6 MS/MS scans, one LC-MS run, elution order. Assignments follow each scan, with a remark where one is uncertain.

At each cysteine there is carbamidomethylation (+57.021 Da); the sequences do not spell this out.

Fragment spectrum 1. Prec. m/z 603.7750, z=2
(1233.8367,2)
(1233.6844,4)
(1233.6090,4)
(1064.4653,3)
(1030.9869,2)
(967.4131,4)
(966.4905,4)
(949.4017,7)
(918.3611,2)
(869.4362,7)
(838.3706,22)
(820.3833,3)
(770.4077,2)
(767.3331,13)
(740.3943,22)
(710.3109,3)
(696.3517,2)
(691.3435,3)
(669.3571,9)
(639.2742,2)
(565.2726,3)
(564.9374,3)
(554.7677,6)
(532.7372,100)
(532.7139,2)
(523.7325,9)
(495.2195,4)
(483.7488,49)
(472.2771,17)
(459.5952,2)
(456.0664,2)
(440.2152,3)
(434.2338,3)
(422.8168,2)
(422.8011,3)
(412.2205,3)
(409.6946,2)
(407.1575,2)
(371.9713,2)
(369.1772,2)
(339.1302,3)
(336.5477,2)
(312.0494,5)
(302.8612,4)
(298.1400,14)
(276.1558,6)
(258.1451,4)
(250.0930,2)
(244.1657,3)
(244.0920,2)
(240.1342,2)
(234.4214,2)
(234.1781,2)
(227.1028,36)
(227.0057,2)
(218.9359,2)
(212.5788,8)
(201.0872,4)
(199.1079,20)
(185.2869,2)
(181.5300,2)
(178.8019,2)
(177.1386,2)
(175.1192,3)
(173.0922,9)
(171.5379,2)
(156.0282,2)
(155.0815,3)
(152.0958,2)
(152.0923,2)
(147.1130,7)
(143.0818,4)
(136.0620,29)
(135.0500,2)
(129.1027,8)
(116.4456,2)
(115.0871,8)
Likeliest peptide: AAPEAGAS(ph)PVEK
Certainty: 99%
Monoisotopic mass: 1205.5329 Da
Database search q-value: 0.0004
Source protein: Myristoylated alanine-rich C-kinase substrate (MARCKS, P29966)
Residues: 94-105
Order not fixed by the main ion series: P9-V10
Assignments: {"a2": 115.09, "y1-H2O": 129.10, "b2": 143.08, "y1": 147.11, "internal-EA-CO": 173.09, "internal-PE-CO": 199.11, "internal-EA": 201.09, "internal-PE": 227.10, "b3": 240.13, "y2-H2O": 258.15, "y2": 276.16, "internal-APE": 298.14, "b4": 369.18, "a5": 412.22, "b5": 440.22, "y4": 472.28, "y10-H3PO4++": 483.75, "y10-H2O++": 523.73, "y10++": 532.74, "y5": 639.27, "y7-H3PO4": 669.36, "y6": 710.31, "y8-H3PO4": 740.39, "y7": 767.33, "y8": 838.37, "y9-H3PO4": 869.44, "y9-H2O": 949.40, "y10-H3PO4": 966.49, "y9": 967.41, "y10": 1064.47}

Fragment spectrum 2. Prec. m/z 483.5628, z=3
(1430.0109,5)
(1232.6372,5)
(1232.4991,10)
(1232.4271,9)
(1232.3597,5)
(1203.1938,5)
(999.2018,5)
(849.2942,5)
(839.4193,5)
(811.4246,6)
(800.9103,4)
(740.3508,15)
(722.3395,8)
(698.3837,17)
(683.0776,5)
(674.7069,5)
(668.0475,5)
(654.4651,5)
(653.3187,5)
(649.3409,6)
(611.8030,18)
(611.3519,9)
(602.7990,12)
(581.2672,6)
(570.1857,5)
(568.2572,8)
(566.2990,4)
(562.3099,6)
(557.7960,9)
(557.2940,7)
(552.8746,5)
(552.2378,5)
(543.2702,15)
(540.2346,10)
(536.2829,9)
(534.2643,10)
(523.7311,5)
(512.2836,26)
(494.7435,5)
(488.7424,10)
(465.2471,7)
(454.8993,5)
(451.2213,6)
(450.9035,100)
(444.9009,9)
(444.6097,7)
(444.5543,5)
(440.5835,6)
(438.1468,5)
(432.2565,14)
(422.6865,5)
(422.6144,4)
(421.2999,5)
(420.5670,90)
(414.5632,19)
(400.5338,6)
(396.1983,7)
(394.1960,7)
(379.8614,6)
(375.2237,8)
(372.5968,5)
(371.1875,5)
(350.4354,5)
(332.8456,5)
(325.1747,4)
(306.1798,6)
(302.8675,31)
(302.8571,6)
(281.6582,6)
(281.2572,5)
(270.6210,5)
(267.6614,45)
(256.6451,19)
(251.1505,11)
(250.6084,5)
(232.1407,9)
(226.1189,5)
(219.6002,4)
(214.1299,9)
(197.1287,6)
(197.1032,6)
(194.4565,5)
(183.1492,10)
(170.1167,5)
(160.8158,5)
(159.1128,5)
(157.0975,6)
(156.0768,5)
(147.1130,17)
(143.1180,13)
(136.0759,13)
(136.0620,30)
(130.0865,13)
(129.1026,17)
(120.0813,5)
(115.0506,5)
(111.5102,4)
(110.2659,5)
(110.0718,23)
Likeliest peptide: GRPCS(ph)LSVHIDK
Certainty: 99%
Monoisotopic mass: 1447.6643 Da
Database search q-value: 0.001
Source protein: Alpha-1-syntrophin (SNTA1, Q13424)
Residues: 418-429
Order not fixed by the main ion series: G1-R2, P3-L6, I10-D11
Assignments: {"immonium H": 110.07, "y1-H2O": 129.10, "y1-NH3": 130.09, "y1": 147.11, "b2-NH3": 197.10, "b2": 214.13, "y4++": 256.65, "b5-H3PO4++": 270.62, "y5++": 306.18, "y3": 375.22, "prec-H3PO4+++": 450.90, "internal-VHID": 465.25, "b9-H3PO4++": 488.74, "y4": 512.28, "b5-H3PO4": 540.23, "b11-H3PO4++": 602.80, "y5": 611.35, "b6-H3PO4": 653.32, "y6": 698.38, "b7-H3PO4": 740.35, "b8-H3PO4": 839.42}

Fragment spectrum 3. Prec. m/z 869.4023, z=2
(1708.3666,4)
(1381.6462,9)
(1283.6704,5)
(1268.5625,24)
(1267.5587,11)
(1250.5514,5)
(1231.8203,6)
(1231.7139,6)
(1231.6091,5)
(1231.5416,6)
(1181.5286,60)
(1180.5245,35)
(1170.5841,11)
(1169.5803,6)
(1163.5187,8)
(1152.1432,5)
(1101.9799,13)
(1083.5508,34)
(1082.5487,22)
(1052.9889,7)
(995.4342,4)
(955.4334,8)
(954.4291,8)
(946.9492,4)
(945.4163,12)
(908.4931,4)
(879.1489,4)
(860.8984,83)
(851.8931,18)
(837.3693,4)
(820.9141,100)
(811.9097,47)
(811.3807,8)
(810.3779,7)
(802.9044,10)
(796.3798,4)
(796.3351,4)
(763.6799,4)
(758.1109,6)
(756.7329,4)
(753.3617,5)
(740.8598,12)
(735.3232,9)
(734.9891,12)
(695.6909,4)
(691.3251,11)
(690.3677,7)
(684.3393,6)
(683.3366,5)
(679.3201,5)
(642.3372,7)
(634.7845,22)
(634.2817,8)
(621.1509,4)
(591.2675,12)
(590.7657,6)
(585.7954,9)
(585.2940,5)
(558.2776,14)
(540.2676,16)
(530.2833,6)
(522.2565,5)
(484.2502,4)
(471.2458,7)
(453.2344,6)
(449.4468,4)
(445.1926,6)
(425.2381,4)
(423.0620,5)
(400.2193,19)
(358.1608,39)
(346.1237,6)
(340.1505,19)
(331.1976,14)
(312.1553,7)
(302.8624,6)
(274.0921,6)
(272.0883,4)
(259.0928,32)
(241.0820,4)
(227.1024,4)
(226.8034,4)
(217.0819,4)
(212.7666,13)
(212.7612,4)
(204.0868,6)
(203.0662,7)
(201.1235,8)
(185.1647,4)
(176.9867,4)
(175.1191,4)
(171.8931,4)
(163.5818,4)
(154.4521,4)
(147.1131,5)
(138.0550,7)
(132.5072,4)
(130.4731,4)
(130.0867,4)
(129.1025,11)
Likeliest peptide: EEVLSPEGSPSKS(ph)PSK
Certainty: 98%
Monoisotopic mass: 1736.7870 Da
Source protein: Gamma-adducin (ADD3, Q9UEY8)
Residues: 669-684
Order not fixed by the main ion series: P6-E7, G8-S9, P10-S13, P14-S15
Assignments: {"y1-H2O": 129.10, "y1-NH3": 130.09, "y1": 147.11, "b2-H2O": 241.08, "b2": 259.09, "y3": 331.20, "b3-H2O": 340.15, "b3": 358.16, "y4-H3PO4": 400.22, "b4-H2O": 453.23, "b4": 471.25, "a5": 530.28, "b5-H2O": 540.27, "b5": 558.28, "y12-H3PO4++": 585.29, "y11++": 590.77, "y12++": 634.28, "y7": 810.38, "y9": 954.43, "y9 iso1": 955.43, "y11-H3PO4": 1082.55, "y12-H3PO4": 1169.58, "y11": 1180.52, "y12": 1267.56}

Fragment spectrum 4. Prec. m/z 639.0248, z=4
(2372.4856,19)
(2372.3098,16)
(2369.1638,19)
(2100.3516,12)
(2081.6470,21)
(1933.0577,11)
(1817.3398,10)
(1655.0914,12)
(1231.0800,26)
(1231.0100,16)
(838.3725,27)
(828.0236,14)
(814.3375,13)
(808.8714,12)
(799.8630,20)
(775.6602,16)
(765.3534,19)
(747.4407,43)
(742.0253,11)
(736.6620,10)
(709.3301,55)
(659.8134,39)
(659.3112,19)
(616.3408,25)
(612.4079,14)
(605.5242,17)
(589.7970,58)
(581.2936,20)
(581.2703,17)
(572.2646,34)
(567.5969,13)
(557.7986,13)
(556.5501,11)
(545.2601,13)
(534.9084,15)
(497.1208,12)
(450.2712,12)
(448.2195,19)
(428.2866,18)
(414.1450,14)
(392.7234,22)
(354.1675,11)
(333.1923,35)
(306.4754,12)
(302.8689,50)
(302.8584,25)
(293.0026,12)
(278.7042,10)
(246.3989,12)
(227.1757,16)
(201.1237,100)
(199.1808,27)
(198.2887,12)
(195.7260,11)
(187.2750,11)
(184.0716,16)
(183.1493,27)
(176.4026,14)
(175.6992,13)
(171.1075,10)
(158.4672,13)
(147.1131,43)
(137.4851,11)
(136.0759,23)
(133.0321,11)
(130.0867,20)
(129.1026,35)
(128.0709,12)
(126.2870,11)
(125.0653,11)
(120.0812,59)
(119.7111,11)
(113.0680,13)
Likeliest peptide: DIQRPDSEHGLS(ph)PDSENFDWK at M+1
Certainty: 65%
Lower-ranked matches: DIQRPDS(ph)EHGLSPDSENFDWK at M+1 [25%]
Source protein: Adenomatous polyposis coli protein (APC, P25054)
Residues: 2082-2102
Assignments, assuming the first: {"immonium F": 120.08, "y1-H2O": 129.10, "y1-NH3": 130.09, "y1": 147.11, "a2": 201.12, "y2": 333.19, "y3": 448.22, "b12-H3PO4++": 659.31, "b12-H3PO4++ iso1": 659.81, "y5": 709.33, "b14-H3PO4++": 765.35, "b15-H3PO4++": 808.87, "b14++": 814.34, "y6": 838.37}

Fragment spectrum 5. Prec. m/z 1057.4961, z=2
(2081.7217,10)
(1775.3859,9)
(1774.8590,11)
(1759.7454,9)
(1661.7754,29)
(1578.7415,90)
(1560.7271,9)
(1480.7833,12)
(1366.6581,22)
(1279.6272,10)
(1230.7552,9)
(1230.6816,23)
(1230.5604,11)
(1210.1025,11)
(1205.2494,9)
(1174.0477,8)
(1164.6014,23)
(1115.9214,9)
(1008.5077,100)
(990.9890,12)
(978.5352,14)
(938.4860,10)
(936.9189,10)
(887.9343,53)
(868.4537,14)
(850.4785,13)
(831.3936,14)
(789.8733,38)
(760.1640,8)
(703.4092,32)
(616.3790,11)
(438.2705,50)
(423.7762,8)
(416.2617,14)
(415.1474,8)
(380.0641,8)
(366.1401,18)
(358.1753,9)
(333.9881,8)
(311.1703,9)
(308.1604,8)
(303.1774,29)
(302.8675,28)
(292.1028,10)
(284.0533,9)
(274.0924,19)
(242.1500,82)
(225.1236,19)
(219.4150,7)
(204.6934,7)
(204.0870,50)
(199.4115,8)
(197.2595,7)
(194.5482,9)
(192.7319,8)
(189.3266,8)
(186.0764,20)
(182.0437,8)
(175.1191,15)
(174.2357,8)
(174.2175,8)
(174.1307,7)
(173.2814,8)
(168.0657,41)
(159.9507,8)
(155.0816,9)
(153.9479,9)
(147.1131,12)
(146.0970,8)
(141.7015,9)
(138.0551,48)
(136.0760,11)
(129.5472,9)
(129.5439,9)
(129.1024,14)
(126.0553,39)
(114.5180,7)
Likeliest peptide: LQIT(ph)PDSN(deam)GEQFSSLIQR
Certainty: 90%
Monoisotopic mass: 2112.9729 Da
Source protein: E3 ubiquitin-protein ligase NEDD4-like (NEDD4L, Q96PU5)
Residues: 315-332
Order not fixed by the main ion series: L1-Q2, P5-D6, G9-E10, S14-L15
Assignments: {"y1": 175.12, "b2-NH3": 225.12, "b2": 242.15, "y2": 303.18, "internal-PDSN(deam)": 415.15, "y3": 416.26, "b4-H3PO4": 438.27, "y5": 616.38, "y6": 703.41, "y14++": 789.87, "y15-H3PO4++": 831.39, "y7": 850.48, "y16-H3PO4++": 887.93, "y16++": 936.92, "y8": 978.54, "prec-H3PO4++": 1008.51, "y10": 1164.60, "y11": 1279.63, "y12": 1366.66, "y14-H2O": 1560.73, "y14": 1578.74, "y15-H3PO4": 1661.78, "y15": 1759.75, "y16-H3PO4": 1774.86}

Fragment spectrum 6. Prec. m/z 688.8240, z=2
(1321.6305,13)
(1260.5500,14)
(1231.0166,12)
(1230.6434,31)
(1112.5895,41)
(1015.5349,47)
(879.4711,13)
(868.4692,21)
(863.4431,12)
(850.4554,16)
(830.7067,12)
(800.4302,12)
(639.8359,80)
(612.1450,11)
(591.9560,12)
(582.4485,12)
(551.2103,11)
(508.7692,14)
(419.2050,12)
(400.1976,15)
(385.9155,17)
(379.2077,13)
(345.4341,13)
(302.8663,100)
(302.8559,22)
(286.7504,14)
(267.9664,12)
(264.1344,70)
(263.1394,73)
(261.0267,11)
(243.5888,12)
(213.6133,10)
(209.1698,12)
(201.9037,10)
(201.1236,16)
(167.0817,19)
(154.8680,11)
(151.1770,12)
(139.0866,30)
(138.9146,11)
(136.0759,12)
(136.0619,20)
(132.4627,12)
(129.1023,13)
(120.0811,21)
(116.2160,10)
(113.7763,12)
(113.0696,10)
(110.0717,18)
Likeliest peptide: S(ph)PPFNLQIHPF
Certainty: 99%
Monoisotopic mass: 1375.6326 Da
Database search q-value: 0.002
Source protein: Janus kinase and microtubule-interacting protein 2 (JAKMIP2, Q96AA8)
Residues: 598-608
Order not fixed by the main ion series: S1-P2, N5-I8, P10-F11
Assignments: {"immonium H": 110.07, "immonium F": 120.08, "b2-H3PO4": 167.08, "y2": 263.14, "b3-H3PO4": 264.13, "internal-QIH": 379.21, "y3": 400.20, "b9-H3PO4++": 508.77, "prec-H3PO4++": 639.84, "y7": 868.47, "b8-H3PO4": 879.47, "y8": 1015.53, "y9": 1112.59}

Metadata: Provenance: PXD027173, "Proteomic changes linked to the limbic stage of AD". The specimen is from Homo sapiens. Proteins were proteolysed with trypsin. Precursors were fragmented using HCD; instrument: Q Exactive HF.